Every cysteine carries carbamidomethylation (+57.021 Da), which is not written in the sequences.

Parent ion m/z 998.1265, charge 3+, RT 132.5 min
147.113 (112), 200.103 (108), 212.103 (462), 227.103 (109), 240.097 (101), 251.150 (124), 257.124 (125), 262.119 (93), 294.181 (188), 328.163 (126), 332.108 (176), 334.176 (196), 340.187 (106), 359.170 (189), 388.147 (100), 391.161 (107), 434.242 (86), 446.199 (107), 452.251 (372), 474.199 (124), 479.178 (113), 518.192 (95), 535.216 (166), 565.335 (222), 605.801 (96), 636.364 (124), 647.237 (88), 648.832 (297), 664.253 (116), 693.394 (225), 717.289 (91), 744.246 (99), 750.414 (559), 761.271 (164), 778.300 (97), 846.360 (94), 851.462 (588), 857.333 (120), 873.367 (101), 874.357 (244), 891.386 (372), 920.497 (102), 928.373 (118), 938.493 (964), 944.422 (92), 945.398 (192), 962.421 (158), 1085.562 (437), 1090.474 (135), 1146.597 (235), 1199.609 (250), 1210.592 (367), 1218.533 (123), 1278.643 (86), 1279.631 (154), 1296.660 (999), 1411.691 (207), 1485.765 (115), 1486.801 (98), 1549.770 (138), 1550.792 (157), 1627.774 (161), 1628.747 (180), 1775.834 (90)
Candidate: SGENFENLAQQFSEDPNFSTGGALGTFK
ID confidence: 0.99
Elemental formula: C131H190N34O47; Theoretical neutral mass: 2991.3523 Da; Precursor error: +1.8 ppm; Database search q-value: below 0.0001; Species: Bdellovibrio bacteriovorus; Precursor neutral mass: 2991.358 Da
Explained peaks:
y_1	147.11
y_2	294.18
y_4	452.25
y_5	565.34
y_7	693.39
y_8	750.41
y_9	851.46
y_10	938.49
y_11	1085.56
y_12	1199.61
y_13	1296.66
y_13++	648.83
y_14	1411.69
b_4	388.15
b_5	535.22
b_6	664.25
b_7	778.30
b_8	891.39
b_9	962.42
b_10	1090.47
b_11	1218.53
y_4-H2O	434.24
y_13-H2O	1278.64
y_13-NH3	1279.63
b_5-NH3	518.19
b_7-NH3	761.27
b_8-H2O	873.37
b_8-NH3	874.36
b_9-NH3	945.40
int(AQ)	200.10
int(PN)	212.10
int(QQ)	257.12
int(NF)	262.12
int(AQQ)	328.16
int(SED)	332.11
int(PNF)	359.17
int(ENF)	391.16
int(DPNF)	474.20
int(FSED)	479.18

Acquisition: Sample details: organism: Bdellovibrio bacteriovorus; material: cells; extract: whole cell extract; method: Q Exactive, HCD, 120 min gradient. Protease for the digest: trypsin. Fragmentation = HCD.